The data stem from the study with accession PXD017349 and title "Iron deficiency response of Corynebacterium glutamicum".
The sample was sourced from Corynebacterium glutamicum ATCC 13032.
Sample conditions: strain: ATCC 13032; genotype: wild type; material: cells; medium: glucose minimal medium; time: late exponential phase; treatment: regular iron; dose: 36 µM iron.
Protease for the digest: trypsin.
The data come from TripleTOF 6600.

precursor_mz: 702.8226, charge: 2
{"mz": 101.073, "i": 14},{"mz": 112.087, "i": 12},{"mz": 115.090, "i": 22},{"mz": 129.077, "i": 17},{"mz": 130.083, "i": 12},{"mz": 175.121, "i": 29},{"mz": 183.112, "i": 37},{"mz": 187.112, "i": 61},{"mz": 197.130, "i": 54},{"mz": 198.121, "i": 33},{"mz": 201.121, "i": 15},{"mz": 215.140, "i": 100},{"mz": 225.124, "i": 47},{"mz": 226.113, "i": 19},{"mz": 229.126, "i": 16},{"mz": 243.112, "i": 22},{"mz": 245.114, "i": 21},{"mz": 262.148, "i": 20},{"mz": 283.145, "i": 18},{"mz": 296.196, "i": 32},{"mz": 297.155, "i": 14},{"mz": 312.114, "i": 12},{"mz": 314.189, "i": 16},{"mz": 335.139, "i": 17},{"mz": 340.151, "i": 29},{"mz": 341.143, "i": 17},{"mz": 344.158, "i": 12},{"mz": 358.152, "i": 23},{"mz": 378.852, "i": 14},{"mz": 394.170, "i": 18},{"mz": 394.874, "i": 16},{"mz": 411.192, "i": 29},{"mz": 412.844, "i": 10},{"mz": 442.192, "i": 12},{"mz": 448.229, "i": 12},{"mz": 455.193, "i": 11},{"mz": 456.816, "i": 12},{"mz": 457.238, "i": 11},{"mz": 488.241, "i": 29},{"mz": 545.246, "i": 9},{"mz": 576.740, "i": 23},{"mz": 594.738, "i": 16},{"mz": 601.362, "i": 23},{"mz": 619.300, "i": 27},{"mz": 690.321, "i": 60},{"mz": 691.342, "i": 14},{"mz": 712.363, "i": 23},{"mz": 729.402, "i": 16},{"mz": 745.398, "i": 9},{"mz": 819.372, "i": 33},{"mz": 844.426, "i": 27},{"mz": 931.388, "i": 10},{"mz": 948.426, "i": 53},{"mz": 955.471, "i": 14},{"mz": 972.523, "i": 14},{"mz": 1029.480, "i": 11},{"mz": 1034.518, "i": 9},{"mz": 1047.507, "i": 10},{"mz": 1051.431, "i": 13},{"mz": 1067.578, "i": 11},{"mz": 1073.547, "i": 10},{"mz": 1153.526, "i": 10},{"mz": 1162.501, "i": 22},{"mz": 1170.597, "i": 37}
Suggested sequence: EIDVEEAGNWSR (0.99)
Modifications: none | Chemical formula: C59H89N17O23 | Monoisotopic mass: 1403.6317 Da | Mass error: -0.8 ppm | Intensity explained: 36% | Species: Corynebacterium glutamicum
Fragment assignments: 215.140: a2 | 690.321: y6 | 948.426: y8 | 225.124: b2-18 | 819.372: y7 | 340.151: b3-18 | 175.121: y1 | 619.300: y5 | 358.152: internal GNW | 1162.501: y10 | 262.148: y2 | 112.087: imm(R-17) | 448.229: y3 | 1029.480: y9-18 | 457.238: b4 | 931.388: y8-17 | 545.246: y4-17